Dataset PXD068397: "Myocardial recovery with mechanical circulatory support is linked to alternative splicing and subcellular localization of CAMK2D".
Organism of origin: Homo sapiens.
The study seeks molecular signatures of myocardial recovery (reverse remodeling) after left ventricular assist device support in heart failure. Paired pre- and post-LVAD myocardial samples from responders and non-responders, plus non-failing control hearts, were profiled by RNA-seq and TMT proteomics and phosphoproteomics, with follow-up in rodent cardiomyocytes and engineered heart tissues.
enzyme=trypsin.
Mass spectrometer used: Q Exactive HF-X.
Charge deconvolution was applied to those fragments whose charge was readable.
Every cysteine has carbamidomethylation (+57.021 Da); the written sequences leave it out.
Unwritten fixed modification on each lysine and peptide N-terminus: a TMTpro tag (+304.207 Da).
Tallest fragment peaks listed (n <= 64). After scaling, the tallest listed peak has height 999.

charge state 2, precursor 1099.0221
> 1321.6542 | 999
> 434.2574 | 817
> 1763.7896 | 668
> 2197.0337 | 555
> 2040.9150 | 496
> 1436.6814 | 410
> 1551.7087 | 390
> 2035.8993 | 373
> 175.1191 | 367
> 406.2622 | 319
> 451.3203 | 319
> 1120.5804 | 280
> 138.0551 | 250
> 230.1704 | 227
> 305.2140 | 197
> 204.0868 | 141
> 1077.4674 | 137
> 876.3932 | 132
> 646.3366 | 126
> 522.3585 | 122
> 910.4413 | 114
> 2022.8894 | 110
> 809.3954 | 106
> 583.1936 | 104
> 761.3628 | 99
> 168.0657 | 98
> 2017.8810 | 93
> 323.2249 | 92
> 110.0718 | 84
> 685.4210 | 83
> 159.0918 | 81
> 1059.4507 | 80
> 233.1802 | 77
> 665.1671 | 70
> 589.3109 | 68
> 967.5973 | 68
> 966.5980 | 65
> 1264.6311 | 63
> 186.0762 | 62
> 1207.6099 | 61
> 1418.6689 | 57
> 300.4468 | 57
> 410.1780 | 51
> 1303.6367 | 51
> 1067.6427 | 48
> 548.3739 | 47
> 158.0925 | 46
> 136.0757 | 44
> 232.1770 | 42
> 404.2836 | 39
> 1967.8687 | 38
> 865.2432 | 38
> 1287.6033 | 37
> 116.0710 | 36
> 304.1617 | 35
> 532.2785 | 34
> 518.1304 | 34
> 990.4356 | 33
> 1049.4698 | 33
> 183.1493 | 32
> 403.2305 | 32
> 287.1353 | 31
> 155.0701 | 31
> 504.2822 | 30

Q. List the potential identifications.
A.
- EPDDDGGSPITGYWVER (99%)

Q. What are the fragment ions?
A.
m/z 175.1191: y1
m/z 304.1617: y2
m/z 403.2305: y3
m/z 589.3109: y4
m/z 809.3954: y6
m/z 910.4413: y7
m/z 1120.5804: y9
m/z 1207.6099: y10
m/z 1264.6311: y11
m/z 1321.6542: y12
m/z 1436.6814: y13
m/z 1551.7087: y14
m/z 1763.7896: y16
m/z 434.2574: b1
m/z 646.3366: b3
m/z 761.3628: b4
m/z 876.3932: b5
m/z 990.4356: b7
m/z 1077.4674: b8
m/z 1287.6033: b10
m/z 158.0925: y1-NH3
m/z 287.1353: y2-NH3
m/z 1303.6367: y12-H2O
m/z 1418.6689: y13-H2O
m/z 1059.4507: b8-H2O
m/z 406.2622: a1
m/z 1049.4698: a8
m/z 2197.0337: precursor
m/z 532.2785: int PITGY
m/z 136.0757: immonium Y
m/z 159.0918: immonium W
m/z 305.2140: intact tag

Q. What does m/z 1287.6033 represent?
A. The peak at m/z 1287.6033 is b10: the first 10 residues (EPDDDGGSPI), charge 1+.

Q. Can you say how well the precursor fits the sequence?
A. Since the calculated m/z is 1099.0221, the error works out to 0.0 ppm.